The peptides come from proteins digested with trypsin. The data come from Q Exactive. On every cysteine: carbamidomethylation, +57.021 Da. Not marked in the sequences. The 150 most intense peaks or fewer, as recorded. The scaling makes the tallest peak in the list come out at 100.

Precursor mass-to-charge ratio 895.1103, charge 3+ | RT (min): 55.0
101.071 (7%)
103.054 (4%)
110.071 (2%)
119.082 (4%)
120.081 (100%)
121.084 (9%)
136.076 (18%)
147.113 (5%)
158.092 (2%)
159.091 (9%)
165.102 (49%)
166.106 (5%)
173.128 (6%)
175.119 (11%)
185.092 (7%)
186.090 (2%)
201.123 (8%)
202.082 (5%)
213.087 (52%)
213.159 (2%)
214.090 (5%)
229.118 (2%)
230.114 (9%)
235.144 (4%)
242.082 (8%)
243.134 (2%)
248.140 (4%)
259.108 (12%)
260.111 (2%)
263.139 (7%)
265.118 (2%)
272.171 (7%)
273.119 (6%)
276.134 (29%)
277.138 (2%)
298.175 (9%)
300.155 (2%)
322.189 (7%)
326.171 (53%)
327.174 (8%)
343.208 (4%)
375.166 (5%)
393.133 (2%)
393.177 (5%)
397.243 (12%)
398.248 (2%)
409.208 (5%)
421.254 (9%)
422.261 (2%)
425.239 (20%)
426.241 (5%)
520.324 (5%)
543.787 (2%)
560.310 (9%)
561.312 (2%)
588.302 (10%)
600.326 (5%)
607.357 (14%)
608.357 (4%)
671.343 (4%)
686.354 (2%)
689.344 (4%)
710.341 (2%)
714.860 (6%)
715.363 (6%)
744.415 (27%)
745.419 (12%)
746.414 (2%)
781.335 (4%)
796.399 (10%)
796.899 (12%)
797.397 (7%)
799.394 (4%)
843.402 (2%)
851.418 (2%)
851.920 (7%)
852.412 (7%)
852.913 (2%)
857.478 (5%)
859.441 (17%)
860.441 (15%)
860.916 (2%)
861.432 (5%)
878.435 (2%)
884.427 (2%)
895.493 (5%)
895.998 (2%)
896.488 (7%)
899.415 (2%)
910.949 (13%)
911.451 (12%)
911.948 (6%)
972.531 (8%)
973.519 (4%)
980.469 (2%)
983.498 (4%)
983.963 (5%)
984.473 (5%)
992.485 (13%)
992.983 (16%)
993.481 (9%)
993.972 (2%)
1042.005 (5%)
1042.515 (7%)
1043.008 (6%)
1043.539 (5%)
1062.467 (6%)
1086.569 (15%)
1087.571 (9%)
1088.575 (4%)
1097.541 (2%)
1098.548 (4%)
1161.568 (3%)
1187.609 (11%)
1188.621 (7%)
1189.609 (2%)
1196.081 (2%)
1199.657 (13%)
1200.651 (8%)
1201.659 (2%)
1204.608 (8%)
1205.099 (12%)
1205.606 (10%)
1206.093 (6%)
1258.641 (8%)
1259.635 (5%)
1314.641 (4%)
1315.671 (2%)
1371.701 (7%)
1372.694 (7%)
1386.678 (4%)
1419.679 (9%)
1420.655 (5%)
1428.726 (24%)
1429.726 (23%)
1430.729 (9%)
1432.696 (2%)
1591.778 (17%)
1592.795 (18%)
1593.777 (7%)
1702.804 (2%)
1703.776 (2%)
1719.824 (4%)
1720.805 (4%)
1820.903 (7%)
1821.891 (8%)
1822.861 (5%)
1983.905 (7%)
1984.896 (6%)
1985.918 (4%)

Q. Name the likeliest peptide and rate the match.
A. FQPDIVYTQYGGDINIDHSVVFR (99%)

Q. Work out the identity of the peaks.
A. 101.071 Imm-Q, 110.071 Imm-H, 120.081 Imm-F, 121.084 Imm-F 13C, 136.076 Imm-Y, 158.092 y1-NH3, 175.119 y1, 185.092 internal-PD-CO, 201.123 internal-DI-CO, 213.087 internal-PD, 213.159 internal-IV, 214.090 internal-PD 13C, 229.118 internal-DI, 230.114 internal-TQ, 235.144 internal-VY-CO, 248.140 a2, 259.108 b2-NH3, 260.111 b2-NH3 13C, 263.139 internal-VY, 265.118 internal-YT, 276.134 b2, 277.138 b2 13C, 322.189 y2, 326.171 internal-PDI, 327.174 internal-PDI 13C, 375.166 internal-YTQ-H2O, 393.177 internal-YTQ, 421.254 y3, 422.261 y3 13C, 425.239 internal-PDIV, 426.241 internal-PDIV 13C, 520.324 y4, 543.787 y9++, 588.302 internal-PDIVY, 600.326 y10++, 607.357 y5, 608.357 y5 13C, 686.354 y12++, 714.860 y13++, 715.363 y13++ 13C, 744.415 y6, 745.419 y6 13C, 796.399 y14++, 796.899 y14++ 13C, 797.397 y14++ 13C2, 851.418 y15-H2O++, 851.920 y15-NH3++, 859.441 y7, 860.441 y7 13C, 910.949 y16++, 911.451 y16++ 13C, 911.948 y16++ 13C2, 972.531 y8, 983.963 y17-NH3++, 984.473 y17-NH3++ 13C, 992.485 y17++, 992.983 y17++ 13C, 993.481 y17++ 13C2, 1042.005 y18++, 1042.515 y18++ 13C, 1043.008 y18++ 13C2, 1086.569 y9, 1087.571 y9 13C, 1088.575 y9 13C2, 1098.548 y19++, 1196.081 y21-NH3++, 1199.657 y10, 1200.651 y10 13C, 1201.659 y10 13C2, 1204.608 y21++, 1205.099 y21++ 13C, 1205.606 y21++ 13C2, 1371.701 y12, 1372.694 y12 13C, 1428.726 y13, 1429.726 y13 13C, 1430.729 y13 13C2, 1591.778 y14, 1702.804 y15-NH3, 1719.824 y15, 1820.903 y16, 1821.891 y16 13C